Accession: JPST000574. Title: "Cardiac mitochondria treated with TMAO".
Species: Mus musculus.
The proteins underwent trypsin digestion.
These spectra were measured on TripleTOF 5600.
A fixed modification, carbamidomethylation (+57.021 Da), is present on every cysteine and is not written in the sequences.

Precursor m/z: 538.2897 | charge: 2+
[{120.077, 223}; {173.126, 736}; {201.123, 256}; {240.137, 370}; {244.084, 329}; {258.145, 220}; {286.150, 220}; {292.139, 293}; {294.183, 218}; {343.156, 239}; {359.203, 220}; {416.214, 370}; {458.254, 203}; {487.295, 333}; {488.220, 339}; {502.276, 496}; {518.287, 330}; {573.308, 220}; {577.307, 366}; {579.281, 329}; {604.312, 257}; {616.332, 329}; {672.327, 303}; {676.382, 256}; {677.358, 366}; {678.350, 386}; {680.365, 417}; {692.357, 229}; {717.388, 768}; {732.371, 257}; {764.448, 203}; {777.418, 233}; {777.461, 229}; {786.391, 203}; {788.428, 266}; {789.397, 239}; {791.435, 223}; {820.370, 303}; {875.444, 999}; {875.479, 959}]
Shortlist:
#1 SISATEAIQR | very high
Modifications: none
Monoisotopic mass: 1074.5669 Da
Bond coverage: 5 of 9
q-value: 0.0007
Protein: NLR family member X1 (Nlrx1, Q3TL44)
Position in protein: 72-81
Organism: Mus musculus
Residues whose order the peaks leave open: S1-I2, A7-R10
Fragment assignments: 487.295 y4 | 616.332 y5 | 717.388 y6 | 359.203 y6^2 | 788.428 y7 | 875.444 y8 | 201.123 b2 | 286.150 y2-17 | 173.126 a2